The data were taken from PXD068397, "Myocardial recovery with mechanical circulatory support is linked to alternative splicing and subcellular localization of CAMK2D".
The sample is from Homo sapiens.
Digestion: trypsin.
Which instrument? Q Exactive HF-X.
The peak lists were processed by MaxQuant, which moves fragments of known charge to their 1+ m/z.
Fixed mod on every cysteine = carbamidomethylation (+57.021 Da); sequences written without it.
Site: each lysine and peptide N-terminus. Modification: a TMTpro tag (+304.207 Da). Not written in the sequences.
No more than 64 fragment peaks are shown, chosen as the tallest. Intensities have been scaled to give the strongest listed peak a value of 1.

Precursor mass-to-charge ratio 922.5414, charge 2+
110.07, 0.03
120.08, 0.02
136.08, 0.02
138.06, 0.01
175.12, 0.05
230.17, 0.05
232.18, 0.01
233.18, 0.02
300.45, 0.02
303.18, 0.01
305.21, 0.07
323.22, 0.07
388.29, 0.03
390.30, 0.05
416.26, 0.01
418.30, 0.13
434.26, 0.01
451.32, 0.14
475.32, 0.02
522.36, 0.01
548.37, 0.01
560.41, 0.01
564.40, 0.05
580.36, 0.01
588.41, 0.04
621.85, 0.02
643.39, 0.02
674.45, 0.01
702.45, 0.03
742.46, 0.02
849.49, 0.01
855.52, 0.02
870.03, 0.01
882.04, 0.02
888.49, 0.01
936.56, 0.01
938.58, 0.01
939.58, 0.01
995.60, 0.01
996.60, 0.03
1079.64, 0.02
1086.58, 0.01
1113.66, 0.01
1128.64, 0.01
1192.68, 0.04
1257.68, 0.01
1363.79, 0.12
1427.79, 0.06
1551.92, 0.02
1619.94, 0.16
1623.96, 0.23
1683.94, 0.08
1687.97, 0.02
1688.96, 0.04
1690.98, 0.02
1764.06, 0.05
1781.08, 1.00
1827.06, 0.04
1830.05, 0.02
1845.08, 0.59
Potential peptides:
#1 IGLNM(ox)GPVVAGVIGAR [0.90]
Elemental formula: C75[13C]7H143N21[15N]2O22S
Calculated mass: 1843.0674 Da
Mass error: +0.4 ppm
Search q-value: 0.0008
From protein: Adenylate cyclase type 6 (ADCY6, O43306)
Location: 1085-1100
Taxon: Homo sapiens
Precursor neutral mass: 1843.068 Da
Annotated peaks:
m/z 418.30: b1
m/z 305.21: intact tag
m/z 175.12: y1
m/z 390.30: a1
m/z 588.41: b3
m/z 1192.68: y13-CH4SO
m/z 702.45: b4
m/z 643.39: y7
m/z 475.32: b2
m/z 742.46: y8
m/z 560.41: a3
m/z 995.60: y11
m/z 939.58: y10 M+1
m/z 938.58: y10
m/z 303.18: y3
m/z 674.45: a4
m/z 416.26: y4
m/z 888.49: b6-H2O